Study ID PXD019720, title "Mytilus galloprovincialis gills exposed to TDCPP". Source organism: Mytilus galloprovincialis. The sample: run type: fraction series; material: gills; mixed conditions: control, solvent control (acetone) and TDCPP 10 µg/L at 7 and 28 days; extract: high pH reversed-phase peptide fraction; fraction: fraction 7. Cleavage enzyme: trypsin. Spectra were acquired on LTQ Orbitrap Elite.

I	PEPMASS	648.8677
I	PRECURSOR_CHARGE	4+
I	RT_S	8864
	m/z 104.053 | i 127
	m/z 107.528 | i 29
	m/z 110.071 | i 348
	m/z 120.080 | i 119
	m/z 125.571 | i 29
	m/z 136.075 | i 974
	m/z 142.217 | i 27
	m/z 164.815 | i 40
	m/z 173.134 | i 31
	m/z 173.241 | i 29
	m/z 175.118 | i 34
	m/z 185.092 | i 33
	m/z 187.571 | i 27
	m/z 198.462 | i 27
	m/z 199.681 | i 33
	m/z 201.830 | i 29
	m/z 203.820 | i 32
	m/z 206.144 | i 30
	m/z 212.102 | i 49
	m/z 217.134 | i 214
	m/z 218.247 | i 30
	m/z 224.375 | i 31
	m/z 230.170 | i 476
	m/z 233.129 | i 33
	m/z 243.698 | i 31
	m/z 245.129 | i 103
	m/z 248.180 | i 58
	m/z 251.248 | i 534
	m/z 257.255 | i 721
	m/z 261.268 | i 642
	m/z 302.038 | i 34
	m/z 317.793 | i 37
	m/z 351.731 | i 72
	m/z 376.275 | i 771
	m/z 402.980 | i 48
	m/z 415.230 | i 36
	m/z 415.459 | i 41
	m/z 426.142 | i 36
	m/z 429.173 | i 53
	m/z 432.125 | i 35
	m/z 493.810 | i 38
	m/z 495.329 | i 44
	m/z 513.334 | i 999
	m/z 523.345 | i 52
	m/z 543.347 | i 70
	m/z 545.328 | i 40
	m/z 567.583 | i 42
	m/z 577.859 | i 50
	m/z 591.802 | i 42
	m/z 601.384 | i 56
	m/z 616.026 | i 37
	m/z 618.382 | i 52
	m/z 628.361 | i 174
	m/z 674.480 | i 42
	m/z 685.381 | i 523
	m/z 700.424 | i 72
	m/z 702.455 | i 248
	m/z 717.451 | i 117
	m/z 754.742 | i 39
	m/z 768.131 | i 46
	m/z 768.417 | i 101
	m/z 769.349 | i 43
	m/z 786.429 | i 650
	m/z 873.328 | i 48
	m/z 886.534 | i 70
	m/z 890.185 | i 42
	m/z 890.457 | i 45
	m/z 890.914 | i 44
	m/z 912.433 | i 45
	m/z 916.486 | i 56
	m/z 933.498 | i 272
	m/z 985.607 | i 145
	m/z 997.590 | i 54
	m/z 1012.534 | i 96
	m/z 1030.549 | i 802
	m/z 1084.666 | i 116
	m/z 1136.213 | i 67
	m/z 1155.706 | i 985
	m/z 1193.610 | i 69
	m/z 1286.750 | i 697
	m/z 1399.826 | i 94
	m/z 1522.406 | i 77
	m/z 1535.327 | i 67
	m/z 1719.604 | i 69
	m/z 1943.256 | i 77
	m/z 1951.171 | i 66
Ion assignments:
imm(M) 104.053
imm(H) 110.071
imm(F) 120.080
imm(Y) 136.075
internal-PS 185.092
intact tag 230.170
internal-MI 245.129
b2^2+ 351.731
y1 376.275
y2 513.334
y3 628.361
y4 685.381
b9^2+ 700.424
b2 702.455
y5-18 768.417
y5 786.429
b4 886.534
y6 933.498
b5 985.607
y7-18 1012.534
y7 1030.549
b6 1084.666
b7 1155.706
y8 1193.610
b8 1286.750
b9 1399.826
Likeliest peptide: [+229.1629]-K[+229.1629]DPSVVAMIYPFTGDHK[+229.1629]
Est. probability: 99%
Mods: a TMT 6/10/11-plex tag on the N-terminus, a TMT 6/10/11-plex tag on K1 and a TMT 6/10/11-plex tag on K17
Molecular formula: C111[13C]12H193N24[15N]3O31S
Calculated monoisotopic mass: 2591.4390 Da
Bonds covered: 14 of 16
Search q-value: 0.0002
Protein match: ATP-citrate synthase (MGAL_10B008351, A0A8B6DV70)
Position in protein: 508-524
Species: Mytilus galloprovincialis
Neutral mass: 2591.442 Da
Order not fixed by the main ion series: K1-D2, P3-S4